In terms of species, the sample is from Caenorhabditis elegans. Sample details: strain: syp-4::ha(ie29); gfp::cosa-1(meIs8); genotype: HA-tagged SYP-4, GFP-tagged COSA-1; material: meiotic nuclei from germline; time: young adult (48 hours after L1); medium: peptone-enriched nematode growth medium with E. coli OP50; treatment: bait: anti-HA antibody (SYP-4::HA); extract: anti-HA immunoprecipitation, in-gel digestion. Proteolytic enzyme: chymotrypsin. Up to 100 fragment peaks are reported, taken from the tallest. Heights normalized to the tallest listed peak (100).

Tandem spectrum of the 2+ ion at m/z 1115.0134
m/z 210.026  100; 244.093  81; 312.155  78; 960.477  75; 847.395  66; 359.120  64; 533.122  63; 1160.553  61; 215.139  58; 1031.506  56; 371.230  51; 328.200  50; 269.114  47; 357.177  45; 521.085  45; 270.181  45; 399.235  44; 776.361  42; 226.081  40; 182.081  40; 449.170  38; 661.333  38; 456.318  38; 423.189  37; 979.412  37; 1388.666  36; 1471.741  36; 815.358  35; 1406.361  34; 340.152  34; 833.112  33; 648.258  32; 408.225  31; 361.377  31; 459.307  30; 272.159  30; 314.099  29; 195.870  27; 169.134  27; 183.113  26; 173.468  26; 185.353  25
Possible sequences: {"AKQAFDDAIAELDTLNEDSY": "99%"}
PTMs: none | Molecular formula: C96H145N23O38 | Theoretical neutral mass: 2228.0121 Da | Precursor error: +0.1 ppm | Matched intensity: 39% | Bond coverage: 11 of 19 | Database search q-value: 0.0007
Labelled peaks:
b9: 960.477
b8: 847.395
int(NED): 359.120
b11: 1160.553
b10: 1031.506
b3: 328.200
y2: 269.114
int(LNE): 357.177
b4: 399.235
b7: 776.361
y1: 182.081
int(AFDD): 449.170
b6: 661.333
b13: 1388.666
b2-NH3: 183.113